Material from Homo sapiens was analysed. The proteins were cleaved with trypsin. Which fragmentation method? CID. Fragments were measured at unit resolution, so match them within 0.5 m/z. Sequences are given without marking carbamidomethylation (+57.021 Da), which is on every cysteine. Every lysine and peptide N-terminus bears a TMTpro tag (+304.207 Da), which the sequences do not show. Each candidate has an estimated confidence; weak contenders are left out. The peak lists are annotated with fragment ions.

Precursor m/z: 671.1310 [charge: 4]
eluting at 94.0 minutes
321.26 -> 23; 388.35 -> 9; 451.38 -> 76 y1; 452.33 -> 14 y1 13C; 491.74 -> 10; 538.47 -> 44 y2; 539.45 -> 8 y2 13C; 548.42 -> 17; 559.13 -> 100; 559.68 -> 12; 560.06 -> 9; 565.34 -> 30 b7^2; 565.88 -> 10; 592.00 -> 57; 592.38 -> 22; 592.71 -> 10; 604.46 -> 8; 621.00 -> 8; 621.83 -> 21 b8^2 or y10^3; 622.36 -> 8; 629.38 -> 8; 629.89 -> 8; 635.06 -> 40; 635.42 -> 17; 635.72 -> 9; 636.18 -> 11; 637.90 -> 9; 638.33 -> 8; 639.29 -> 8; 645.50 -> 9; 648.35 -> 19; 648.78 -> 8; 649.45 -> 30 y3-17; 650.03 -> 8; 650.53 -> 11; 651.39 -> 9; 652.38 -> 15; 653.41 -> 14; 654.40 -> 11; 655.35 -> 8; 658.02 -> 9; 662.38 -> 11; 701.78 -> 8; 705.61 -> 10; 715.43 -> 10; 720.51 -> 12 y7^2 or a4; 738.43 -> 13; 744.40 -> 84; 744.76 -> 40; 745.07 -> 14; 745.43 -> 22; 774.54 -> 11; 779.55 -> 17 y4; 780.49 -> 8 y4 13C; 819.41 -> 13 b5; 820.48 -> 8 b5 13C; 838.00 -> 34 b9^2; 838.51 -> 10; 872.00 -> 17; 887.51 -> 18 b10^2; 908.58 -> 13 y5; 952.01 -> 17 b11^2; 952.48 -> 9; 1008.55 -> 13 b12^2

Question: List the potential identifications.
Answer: DVDNAYM[Oxidation]IKVELQSK
How sure: 0.99
Close rivals: -

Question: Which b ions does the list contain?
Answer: b5, b7, b9, b10, b11 and b12.

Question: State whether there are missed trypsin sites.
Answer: Yes, 1; the enzyme did not cut after K9.

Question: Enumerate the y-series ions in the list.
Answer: y1, y2, y4 and y5.